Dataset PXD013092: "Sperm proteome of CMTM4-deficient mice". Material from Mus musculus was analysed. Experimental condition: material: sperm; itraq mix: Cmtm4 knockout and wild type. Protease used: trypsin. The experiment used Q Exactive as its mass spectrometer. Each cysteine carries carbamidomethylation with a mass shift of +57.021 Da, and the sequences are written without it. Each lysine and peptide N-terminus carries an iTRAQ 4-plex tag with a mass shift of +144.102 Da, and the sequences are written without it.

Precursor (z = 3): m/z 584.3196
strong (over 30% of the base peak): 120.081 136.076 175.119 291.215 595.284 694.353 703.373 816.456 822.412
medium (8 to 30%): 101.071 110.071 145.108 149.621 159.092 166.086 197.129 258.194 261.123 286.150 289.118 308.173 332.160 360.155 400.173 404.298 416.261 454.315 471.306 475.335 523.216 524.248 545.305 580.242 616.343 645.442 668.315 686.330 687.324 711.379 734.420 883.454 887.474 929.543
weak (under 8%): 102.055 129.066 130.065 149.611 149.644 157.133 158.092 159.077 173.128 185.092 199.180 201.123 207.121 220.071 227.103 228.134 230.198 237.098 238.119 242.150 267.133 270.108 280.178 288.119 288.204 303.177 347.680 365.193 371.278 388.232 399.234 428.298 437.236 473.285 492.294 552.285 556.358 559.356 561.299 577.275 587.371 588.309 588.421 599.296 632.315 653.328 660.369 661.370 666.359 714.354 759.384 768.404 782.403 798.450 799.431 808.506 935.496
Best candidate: YSEAVQLLSAELQR (confidence 0.99)
Chemical formula: C74[13C]3H127N20[15N]O25 | Precursor mass error: -0.8 ppm | Bonds covered: 12 of 13 | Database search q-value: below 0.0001
Ion assignments: imm(Q) 101.071, imm(E) 102.055, imm(Y) 136.076, whole tag 145.108, y(1)-NH3 158.092, internal SA 159.077, internal LS-CO 173.128, y(1) 175.119, internal LS 201.123, internal VQ 228.134, internal QL 242.150, internal SEA-H2O 270.108, a(1) 280.178, y(2)-NH3 286.150, internal SEA 288.119, y(2) 303.177, b(1) 308.173, y(3)-NH3 399.234, y(3) 416.261, b(3) 524.248, y(4) 545.305, b(4)-H2O 577.275, b(4) 595.284, y(5) 616.343, a(5) 666.359, b(5) 694.353, y(6) 703.373, y(7)-H2O 798.450, y(7)-NH3 799.431, y(7) 816.456, b(6) 822.412, y(8) 929.543, b(7) 935.496